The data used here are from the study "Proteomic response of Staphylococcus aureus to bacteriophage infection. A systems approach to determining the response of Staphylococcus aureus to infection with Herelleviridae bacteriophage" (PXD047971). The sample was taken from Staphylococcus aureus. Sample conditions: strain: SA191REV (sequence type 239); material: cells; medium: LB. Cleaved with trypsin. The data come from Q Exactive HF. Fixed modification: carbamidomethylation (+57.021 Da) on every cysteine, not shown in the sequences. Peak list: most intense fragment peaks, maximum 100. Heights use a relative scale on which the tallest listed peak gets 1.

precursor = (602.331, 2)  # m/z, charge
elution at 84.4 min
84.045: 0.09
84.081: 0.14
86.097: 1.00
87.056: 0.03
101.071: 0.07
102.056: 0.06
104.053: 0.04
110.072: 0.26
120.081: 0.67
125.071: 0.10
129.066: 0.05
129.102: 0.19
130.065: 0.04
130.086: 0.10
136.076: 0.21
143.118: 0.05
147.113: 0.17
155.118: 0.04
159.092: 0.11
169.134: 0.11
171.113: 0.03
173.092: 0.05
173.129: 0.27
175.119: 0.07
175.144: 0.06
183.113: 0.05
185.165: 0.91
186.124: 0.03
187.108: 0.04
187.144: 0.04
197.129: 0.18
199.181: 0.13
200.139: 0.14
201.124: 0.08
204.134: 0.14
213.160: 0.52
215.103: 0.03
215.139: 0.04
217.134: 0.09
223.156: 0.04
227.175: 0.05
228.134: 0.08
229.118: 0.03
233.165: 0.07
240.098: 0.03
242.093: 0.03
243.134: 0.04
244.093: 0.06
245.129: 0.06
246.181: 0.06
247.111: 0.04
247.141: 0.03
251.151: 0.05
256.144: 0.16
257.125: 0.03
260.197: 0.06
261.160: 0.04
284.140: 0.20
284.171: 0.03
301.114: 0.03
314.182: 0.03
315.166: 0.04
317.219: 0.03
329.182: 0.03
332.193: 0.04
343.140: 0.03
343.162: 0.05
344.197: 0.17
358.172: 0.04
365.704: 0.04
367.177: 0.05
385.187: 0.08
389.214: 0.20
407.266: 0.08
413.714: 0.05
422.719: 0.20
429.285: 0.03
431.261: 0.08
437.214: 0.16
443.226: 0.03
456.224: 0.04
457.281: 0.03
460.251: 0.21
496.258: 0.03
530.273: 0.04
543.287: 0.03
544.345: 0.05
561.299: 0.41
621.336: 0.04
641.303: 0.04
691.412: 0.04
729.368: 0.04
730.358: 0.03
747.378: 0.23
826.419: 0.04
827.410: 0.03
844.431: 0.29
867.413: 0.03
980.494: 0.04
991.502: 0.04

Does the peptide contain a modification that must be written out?
None to report.

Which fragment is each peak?
84.045 Q-NH3 immonium, 84.081 K-NH3 immonium, 86.097 L/I immonium, 101.071 Q immonium, 120.081 F immonium, 129.066 internal AG, 129.102 y1-H2O, 130.086 y1-NH3, 147.113 y1, 159.092 W immonium, 173.092 internal TA, 185.165 a2, 186.124 y2-H2O, 187.108 y2-NH3, 204.134 y2, 213.160 b2, 217.134 internal FP-CO, 233.165 internal IF-CO, 245.129 internal FP, 256.144 internal PW-CO, 257.125 internal AGQ, 261.160 internal IF, 284.140 internal PW, 314.182 y3-H2O, 315.166 y3-NH3, 332.193 y3, 358.172 internal TAGQ, 367.177 internal PWT-H2O, 385.187 internal PWT, 389.214 y4, 413.714 y8-H2O++, 422.719 y8++, 429.285 a4, 443.226 y5-NH3, 456.224 internal PWTA, 457.281 b4, 460.251 y5, 496.258 y9++, 543.287 y6-H2O, 561.299 y6, 641.303 internal PWTAGQ, 729.368 y7-H2O, 730.358 y7-NH3, 747.378 y7, 826.419 y8-H2O, 827.410 y8-NH3, 844.431 y8, 991.502 y9

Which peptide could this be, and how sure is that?
- VIFPWTAGQGK (99%)

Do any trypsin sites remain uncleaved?
No missed cleavages.

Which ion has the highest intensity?
It is L/I immonium at m/z 86.097: the immonium ion of leucine or isoleucine.

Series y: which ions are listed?
y1, y2, y3, y4, y5, y6, y7, y8 and y9.

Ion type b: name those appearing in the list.
b2 and b4.